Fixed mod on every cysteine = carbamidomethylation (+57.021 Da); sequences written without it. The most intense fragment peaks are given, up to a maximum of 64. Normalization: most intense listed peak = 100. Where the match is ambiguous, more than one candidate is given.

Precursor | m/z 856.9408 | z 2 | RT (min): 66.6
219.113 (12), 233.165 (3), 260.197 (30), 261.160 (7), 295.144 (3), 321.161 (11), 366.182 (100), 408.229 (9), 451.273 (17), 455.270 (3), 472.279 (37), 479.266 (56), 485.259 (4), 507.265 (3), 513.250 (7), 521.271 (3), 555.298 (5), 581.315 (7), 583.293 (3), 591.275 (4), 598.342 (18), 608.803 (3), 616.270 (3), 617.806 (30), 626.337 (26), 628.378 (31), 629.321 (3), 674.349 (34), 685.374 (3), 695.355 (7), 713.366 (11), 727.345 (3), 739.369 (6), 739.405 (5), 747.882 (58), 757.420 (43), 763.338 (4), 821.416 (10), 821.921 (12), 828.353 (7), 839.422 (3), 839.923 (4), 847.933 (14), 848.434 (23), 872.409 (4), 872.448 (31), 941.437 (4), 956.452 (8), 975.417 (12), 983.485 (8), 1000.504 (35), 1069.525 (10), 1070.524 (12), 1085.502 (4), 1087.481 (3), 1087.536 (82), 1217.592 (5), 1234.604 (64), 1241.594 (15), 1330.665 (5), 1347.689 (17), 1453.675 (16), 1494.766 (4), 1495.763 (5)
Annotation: 260.197 [y2+] | 472.279 [y4+] | 628.378 [y5+] | 757.420 [y6+] | 872.448 [y7+] | 1000.504 [y8+] | 1087.536 [y9+] | 1234.604 [y10+] | 617.806 [y10++] | 1347.689 [y11+] | 674.349 [y11++] | 1494.766 [y12+] | 747.882 [y12++] | 821.416 [y13++] | 219.113 [b2+] | 366.182 [b3+] | 479.266 [b4+] | 626.337 [b5+] | 713.366 [b6+] | 956.452 [b8+] | 1085.502 [b9+] | 1241.594 [b10+] | 1453.675 [b12+] | 727.345 [b12++] | 739.405 [y6-H2O+] | 983.485 [y8-NH3+] | 1069.525 [y9-H2O+] | 608.803 [y10-H2O++] | 1330.665 [y11-NH3+] | 739.369 [y12-NH3++] | 695.355 [b6-H2O+] | 451.273 [a4+] | 598.342 [a5+] | 685.374 [a6+] | 847.933 [precursor-H2O++] | 233.165 [internal FL-CO] | 261.160 [internal FL] | 295.144 [internal FF] | 408.229 [internal FFL] | 555.298 [internal FFLF] | 821.921 [y13++ M+1] | 848.434 [precursor-H2O++ M+1] | 1070.524 [y9-H2O+ M+1] | 1495.763 [y12+ M+1]
Match: AFFLFSQDERPDIK (firm, 99%)
Mods: none; Formula: C80H117N19O23; Precursor mass error: +5.9 ppm; Bonds covered: 11 of 13; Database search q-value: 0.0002; Neutral mass: 1711.867 Da; Peptide ends: one end was not made by the enzyme; Order not fixed by the main ion series: P11-D12, I13-K14

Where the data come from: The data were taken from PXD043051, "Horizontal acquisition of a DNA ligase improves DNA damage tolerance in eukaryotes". Organism(s): Adineta vaga. Sample details: material: whole animal soluble protein extract. Enzymatic digestion was performed using trypsin. Spectra from timsTOF Pro.